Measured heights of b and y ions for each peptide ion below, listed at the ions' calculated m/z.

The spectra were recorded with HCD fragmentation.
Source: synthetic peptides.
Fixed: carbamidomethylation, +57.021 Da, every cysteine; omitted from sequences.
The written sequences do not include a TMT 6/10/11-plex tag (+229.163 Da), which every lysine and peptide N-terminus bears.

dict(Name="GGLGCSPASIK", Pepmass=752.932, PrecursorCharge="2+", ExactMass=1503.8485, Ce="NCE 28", ms2={
    376.276: (1000, "y1"),
    744.482: (470, "y5"),
    457.297: (390, "b3"),
    761.381: (370, "b6"),
    674.349: (260, "b5"),
    576.392: (200, "y3"),
    489.360: (190, "y2"),
    287.192: (170, "b1"),
    514.319: (170, "b4"),
    344.213: (160, "b2"),
    831.514: (150, "y6"),
    1129.587: (150, "b10"),
    1048.566: (140, "y8"),
    1016.503: (110, "b9"),
    929.471: (90, "b8"),
    991.544: (50, "y7"),
    647.429: (40, "y4"),
    1218.671: (30, "y10"),
    1161.650: (20, "y9"),
    609.839: (10, "y10++")
})

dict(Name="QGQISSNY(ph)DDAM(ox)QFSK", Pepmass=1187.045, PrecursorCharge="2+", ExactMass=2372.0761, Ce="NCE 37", ms2={
    543.309: (1000, "b3"),
    376.276: (630, "y1"),
    656.393: (610, "b4"),
    358.229: (600, "b1"),
    463.308: (570, "y2"),
    610.376: (430, "y3"),
    743.425: (290, "b5"),
    415.250: (280, "b2"),
    738.435: (260, "y4"),
    1187.530: (240, "b8"),
    1417.583: (200, "b10"),
    944.500: (170, "b7"),
    1302.557: (160, "b9"),
    1186.561: (130, "y8"),
    830.457: (110, "b6"),
    956.507: (90, "y6"),
    1488.620: (70, "b11"),
    1071.534: (50, "y7"),
    885.470: (30, "y5")
})

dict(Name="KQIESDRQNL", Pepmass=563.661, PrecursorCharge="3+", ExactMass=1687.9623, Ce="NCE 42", ms2={
    580.340: (1000, "b6++"),
    479.310: (510, "b4++"),
    358.247: (420, "b2++"),
    530.305: (400, "y4"),
    658.390: (220, "b7++"),
    861.406: (220, "y7"),
    294.218: (210, "b1++"),
    732.363: (210, "y6"),
    414.789: (190, "b3++"),
    1102.549: (170, "y9"),
    522.826: (160, "b5++"),
    974.490: (110, "y8")
})

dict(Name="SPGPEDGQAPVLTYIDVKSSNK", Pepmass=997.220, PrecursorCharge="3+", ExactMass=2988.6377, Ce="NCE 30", ms2={
    560.858: (1000, "y6++"),
    317.202: (770, "b1"),
    1089.630: (750, "y16++"),
    812.399: (690, "b6"),
    961.572: (620, "y13++"),
    1068.516: (620, "b9"),
    1337.229: (460, "y21++"),
    664.383: (270, "y4"),
    1235.736: (270, "y7"),
    1163.638: (230, "b18++"),
    1021.641: (200, "y5"),
    376.276: (150, "y1"),
    618.372: (150, "y7++"),
    806.969: (150, "y10++"),
    1348.820: (150, "y8"),
    471.276: (130, "b3"),
    756.445: (130, "y9++"),
    863.511: (130, "y11++"),
    1120.709: (130, "y6"),
    697.372: (120, "b5"),
    1260.192: (120, "y19++"),
    577.351: (110, "y3"),
    674.914: (110, "y8++"),
    1147.144: (110, "y17++"),
    511.324: (100, "y5++"),
    1511.883: (100, "y9"),
    1612.931: (90, "y10"),
    1264.637: (80, "b11"),
    1869.943: (80, "b16"),
    490.319: (70, "y2"),
    1288.702: (70, "y20++"),
    1207.154: (60, "b19++"),
    869.420: (50, "b7"),
    1307.692: (50, "b21++"),
    1377.721: (50, "b12"),
    1250.670: (40, "b20++"),
    1726.015: (40, "y11"),
    1922.136: (40, "y13"),
    1061.120: (30, "y15++"),
    1478.769: (30, "b13"),
    1754.916: (20, "b15"),
    414.255: (10, "b2"),
    913.045: (10, "y12++")
})

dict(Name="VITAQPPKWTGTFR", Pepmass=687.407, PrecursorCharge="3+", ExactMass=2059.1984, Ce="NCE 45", ms2={
    329.239: (1000, "b1"),
    543.370: (660, "b3"),
    442.323: (510, "b2"),
    175.119: (480, "y1"),
    614.407: (410, "b4"),
    742.466: (270, "b5"),
    1318.747: (180, "y9"),
    581.304: (150, "y5"),
    659.877: (140, "y9++"),
    767.383: (120, "y6"),
    480.257: (110, "y4"),
    1221.694: (110, "y8"),
    322.187: (90, "y2"),
    611.351: (90, "y8++"),
    423.235: (30, "y3"),
    1124.641: (30, "y7"),
    562.824: (20, "y7++"),
    647.418: (20, "b8++"),
    839.519: (20, "b6"),
    1517.843: (20, "y11")
})